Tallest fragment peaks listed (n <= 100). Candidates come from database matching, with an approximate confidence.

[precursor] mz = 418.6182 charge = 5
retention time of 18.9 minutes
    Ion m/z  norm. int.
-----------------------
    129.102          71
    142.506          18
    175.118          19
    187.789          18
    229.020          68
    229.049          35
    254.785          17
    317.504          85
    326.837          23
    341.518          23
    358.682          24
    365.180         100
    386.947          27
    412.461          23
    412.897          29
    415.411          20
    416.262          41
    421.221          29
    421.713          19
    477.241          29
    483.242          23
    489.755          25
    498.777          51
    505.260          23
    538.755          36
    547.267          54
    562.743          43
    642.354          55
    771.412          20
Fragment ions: 175.12 y1 +R, 416.26 y3 +QL, 642.35 y5 +PE, 771.41 y6 +E, 498.78 y8²⁺ +PK, 421.22 b7²⁺, 489.76 b8²⁺ +H, 326.84 b8³⁺, 547.27 b9²⁺ +D, 365.18 b9³⁺, 483.24 b12³⁺ +PKE, 538.76 b9-NH3²⁺
Best candidate: RRRGEEGHDPKEPEQLR (prob. 90%)
Modified residues: none
Chemical formula: C85H141N33O29
Precursor mass error: -1.3 ppm
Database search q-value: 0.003
Protein match: Heterogeneous nuclear ribonucleoprotein A3 (HNRNPA3, P51991)
Residues: 19-35
Taxon: Homo sapiens
Observed mass: 2088.055 Da
Specificity: one end was not made by the enzyme
Residues the ladder does not order: R1-G7, P10-K11, P13-E14, Q15-L16

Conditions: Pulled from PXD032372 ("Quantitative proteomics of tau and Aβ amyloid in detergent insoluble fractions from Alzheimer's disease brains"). This one is from Homo sapiens. Recorded for this sample: material: frontal cortex; clinical group: Alzheimer's disease. Protease: Lys-N. The fragmentation method was HCD, and the measurements were made on Orbitrap Eclipse.